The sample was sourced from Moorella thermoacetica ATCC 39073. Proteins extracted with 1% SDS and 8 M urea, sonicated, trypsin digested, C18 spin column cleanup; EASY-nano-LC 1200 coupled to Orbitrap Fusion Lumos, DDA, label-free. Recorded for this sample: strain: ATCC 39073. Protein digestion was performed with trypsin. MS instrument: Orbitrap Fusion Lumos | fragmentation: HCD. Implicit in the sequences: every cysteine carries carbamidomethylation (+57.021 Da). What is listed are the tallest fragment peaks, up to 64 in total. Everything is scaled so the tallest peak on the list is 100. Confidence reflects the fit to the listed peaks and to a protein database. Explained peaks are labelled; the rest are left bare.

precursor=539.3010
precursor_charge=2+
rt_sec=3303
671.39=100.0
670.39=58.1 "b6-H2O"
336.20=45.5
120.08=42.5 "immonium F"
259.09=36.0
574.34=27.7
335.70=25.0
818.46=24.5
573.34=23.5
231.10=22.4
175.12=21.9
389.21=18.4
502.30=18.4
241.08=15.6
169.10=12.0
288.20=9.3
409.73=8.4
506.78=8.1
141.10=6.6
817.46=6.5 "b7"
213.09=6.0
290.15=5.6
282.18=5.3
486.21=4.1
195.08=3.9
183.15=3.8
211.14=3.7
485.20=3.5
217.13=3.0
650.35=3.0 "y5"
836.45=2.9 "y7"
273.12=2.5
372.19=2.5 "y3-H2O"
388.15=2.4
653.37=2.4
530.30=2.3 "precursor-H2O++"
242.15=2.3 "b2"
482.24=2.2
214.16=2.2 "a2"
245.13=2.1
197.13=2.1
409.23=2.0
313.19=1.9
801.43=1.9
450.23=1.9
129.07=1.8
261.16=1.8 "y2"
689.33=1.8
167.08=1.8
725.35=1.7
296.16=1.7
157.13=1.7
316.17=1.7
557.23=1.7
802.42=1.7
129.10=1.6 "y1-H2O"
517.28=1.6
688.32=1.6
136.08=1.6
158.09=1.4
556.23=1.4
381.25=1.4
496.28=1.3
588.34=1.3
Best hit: QISVFLENK [fairly high, 85%]
Calculated monoisotopic mass: 1076.5866 Da
Error: +0.8 ppm
Explained intensity: 20%
Bonds covered: 3 of 8